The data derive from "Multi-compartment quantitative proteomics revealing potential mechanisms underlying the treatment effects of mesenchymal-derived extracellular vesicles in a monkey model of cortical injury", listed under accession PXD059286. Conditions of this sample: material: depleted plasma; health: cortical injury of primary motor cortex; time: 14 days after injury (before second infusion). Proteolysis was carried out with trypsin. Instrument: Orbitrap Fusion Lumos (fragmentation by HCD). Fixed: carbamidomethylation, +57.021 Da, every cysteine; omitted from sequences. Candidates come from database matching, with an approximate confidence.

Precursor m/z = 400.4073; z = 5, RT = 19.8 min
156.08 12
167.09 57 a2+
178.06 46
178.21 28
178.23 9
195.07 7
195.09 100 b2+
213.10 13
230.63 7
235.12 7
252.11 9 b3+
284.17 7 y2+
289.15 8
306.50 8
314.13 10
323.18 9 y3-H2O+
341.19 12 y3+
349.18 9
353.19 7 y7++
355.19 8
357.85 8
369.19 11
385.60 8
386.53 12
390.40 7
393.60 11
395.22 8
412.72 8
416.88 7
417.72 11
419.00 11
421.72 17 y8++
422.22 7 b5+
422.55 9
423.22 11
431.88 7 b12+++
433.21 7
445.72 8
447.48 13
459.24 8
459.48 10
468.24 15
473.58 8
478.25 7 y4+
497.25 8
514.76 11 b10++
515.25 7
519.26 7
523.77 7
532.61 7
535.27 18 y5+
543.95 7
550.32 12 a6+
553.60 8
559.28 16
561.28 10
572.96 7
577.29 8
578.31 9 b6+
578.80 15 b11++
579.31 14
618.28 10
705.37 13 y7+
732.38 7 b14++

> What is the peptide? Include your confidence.
GHGLGRGHQQQHGLGHGHK
Confidence in the match: 99%

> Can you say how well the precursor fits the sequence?
By calculation the m/z is 400.4063, which means an error of +2.4 ppm.

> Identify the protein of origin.
Cystatin kininogen-type domain-containing protein (KNG1, G7MK69), residues 458 to 476.

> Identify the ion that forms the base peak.
Ion b2+ is the peak at m/z 195.09: the first 2 residues (GH), charge 1+.